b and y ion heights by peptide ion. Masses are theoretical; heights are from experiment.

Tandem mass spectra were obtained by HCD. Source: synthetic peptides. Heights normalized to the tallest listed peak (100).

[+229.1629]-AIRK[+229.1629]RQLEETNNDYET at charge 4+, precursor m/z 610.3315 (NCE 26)
120.066 <30> (y(1)) | 249.108 <7> (y(2)) | 412.171 <1> (y(3)) | 528.331 <2> (b(9)^3) | 600.028 <2> (b(11)^3) | 638.042 <7> (b(12)^3) |
676.385 <100> (b(13)^3) | 730.739 <41> (b(14)^3) | 773.753 <45> (b(15)^3) | 1014.074 <4> (b(13)^2)

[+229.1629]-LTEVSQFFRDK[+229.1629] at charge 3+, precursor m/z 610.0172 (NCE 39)
343.254 <50> (b(1)) | 376.276 <100> (y(1)) | 397.740 <10> (y(4)^2) | 444.302 <20> (b(2)) | 491.303 <70> (y(2)) | 573.345 <100> (b(3)) |
578.819 <20> (y(7)^2) | 628.353 <50> (y(8)^2) | 669.374 <10> (b(9)^2) | 672.413 <50> (b(4)) | 692.875 <20> (y(9)^2) | 726.888 <30> (b(10)^2) |
743.399 <70> (y(10)^2) | 759.445 <30> (b(5)) | 887.504 <30> (b(6)) | 1034.572 <10> (b(7))

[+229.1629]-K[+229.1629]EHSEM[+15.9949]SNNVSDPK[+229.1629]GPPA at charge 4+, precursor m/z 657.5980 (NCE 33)
187.108 <50> (y(2)) | 284.160 <71> (y(3)) | 341.182 <21> (y(4)) | 398.250 <71> (y(6)^2) | 435.229 <14> (b(7)^3) | 511.257 <93> (b(9)^3) |
535.306 <21> (b(5)^2) | 544.280 <43> (b(10)^3) | 608.823 <21> (b(6)^2) | 652.339 <21> (b(7)^2) | 709.361 <21> (b(8)^2) | 763.070 <57> (b(14)^3) |
766.382 <100> (b(9)^2) | 782.077 <79> (b(15)^3) | 795.493 <100> (y(6)) | 815.917 <21> (b(10)^2) | 859.433 <21> (b(11)^2) | 910.520 <14> (y(7)) |
916.946 <29> (b(12)^2) | 997.552 <43> (y(8))

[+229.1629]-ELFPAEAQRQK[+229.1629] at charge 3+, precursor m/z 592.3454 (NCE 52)
359.213 <100> (b(1)) | 376.276 <23> (y(1)) | 430.269 <3> (y(5)^2) | 472.297 <60> (b(2)) | 504.334 <12> (y(2)) | 578.835 <2> (y(8)^2) |
619.365 <42> (b(3)) | 716.418 <3> (b(4)) | 787.455 <5> (b(5)) | 859.531 <2> (y(5)) | 916.498 <2> (b(6)) | 1156.664 <4> (y(8))

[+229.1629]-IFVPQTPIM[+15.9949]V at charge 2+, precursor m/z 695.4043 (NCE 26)
265.122 <49> (y(2)) | 343.254 <3> (b(1)) | 378.206 <2> (y(3)) | 475.258 <74> (y(4)) | 490.323 <6> (b(2)) | 576.306 <14> (y(5)) |
589.391 <62> (b(3)) | 801.417 <13> (y(7)) | 814.502 <26> (b(5)) | 915.550 <100> (b(6)) | 1125.687 <29> (b(8))

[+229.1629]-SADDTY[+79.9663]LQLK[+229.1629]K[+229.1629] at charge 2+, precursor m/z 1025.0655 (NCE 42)
317.202 <67> (b(1)) | 376.276 <84> (y(1)) | 388.239 <31> (b(2)) | 503.266 <97> (b(3)) | 618.293 <100> (b(4)) | 719.341 <33> (b(5)) |
733.534 <56> (y(2)) | 846.618 <29> (y(3)) | 962.371 <14> (b(6)) | 974.676 <16> (y(4)) | 1075.455 <7> (b(7)) | 1087.760 <12> (y(5)) |
1203.513 <11> (b(8))